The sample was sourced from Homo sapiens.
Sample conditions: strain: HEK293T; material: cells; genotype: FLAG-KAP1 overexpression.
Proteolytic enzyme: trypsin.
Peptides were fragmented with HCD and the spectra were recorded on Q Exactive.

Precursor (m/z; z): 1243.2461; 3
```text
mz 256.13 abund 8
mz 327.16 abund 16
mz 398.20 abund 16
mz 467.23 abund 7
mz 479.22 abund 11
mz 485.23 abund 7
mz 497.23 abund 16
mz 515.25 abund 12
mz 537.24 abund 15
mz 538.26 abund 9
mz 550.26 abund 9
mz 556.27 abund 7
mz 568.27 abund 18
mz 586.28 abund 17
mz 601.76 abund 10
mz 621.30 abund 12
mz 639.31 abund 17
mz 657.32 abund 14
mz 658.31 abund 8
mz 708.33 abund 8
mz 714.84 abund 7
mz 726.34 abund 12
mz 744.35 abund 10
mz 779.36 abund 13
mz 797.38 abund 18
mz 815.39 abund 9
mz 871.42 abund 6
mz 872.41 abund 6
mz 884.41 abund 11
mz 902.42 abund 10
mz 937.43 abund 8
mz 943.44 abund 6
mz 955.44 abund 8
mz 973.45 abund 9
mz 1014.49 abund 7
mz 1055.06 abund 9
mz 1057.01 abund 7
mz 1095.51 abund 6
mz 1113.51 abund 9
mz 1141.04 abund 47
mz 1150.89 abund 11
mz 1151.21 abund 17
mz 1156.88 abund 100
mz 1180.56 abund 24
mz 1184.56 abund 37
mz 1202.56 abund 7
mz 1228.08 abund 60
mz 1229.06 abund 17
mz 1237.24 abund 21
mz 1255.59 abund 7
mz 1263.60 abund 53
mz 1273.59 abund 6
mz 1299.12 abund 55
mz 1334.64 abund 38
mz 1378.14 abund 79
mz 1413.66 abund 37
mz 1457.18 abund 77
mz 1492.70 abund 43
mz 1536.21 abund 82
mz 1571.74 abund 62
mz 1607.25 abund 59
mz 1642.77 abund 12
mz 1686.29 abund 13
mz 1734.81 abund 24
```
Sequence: STAPSAAASASASAAASSPAGGGAEALELLEHC[Carbamidomethyl]GVC[Carbamidomethyl]RER (firm)
Mods: carbamidomethylation on C33 and carbamidomethylation on C36
Formula: C150H247N49O58S2
Monoisotopic mass: 3726.7326 Da
Error: -4.3 ppm
Explained intensity: 88%
Bonds covered: 22 of 38
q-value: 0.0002
Source protein: Transcription intermediary factor 1-beta (TRIM28, Q13263)
Position in protein: 33-71
Organism: Homo sapiens
Neutral mass: 3726.716 Da
Assignments: [(1156.88, "y36^3"), (1536.21, "y31^2"), (1378.14, "y27^2"), (1457.18, "y29^2"), (1571.74, "y32^2"), (1228.08, "y23^2"), (1607.25, "y33^2"), (1299.12, "y25^2"), (1263.60, "y24^2"), (1141.04, "y21^2"), (1492.70, "y30^2"), (1334.64, "y26^2"), (1184.56, "y22^2"), (1413.66, "y28^2"), (1180.56, "y37^3"), (1734.81, "y36^2"), (1237.24, "prec-H2O^3"), (797.38, "b10-H2O"), (568.27, "b7-H2O"), (639.31, "b8-H2O"), (586.28, "b7"), (398.20, "internal PSAAA"), (497.23, "b6-H2O"), (327.16, "internal APSA"), (537.24, "y8^2"), (657.32, "b8"), (779.36, "y12^2"), (1686.29, "y35^2"), (515.25, "b6"), (726.34, "b9-H2O"), (1642.77, "y34^2"), (884.41, "b11-H2O"), (601.76, "y9^2"), (744.35, "b9"), (902.42, "b11"), (1113.51, "b14-H2O"), (815.39, "b10"), (973.45, "b12"), (955.44, "b12-H2O"), (256.13, "internal APS"), (485.23, "internal PSAAAS"), (1255.59, "b16-H2O"), (714.84, "y11^2"), (1202.56, "b15"), (1273.59, "b16"), (871.42, "y14^2")]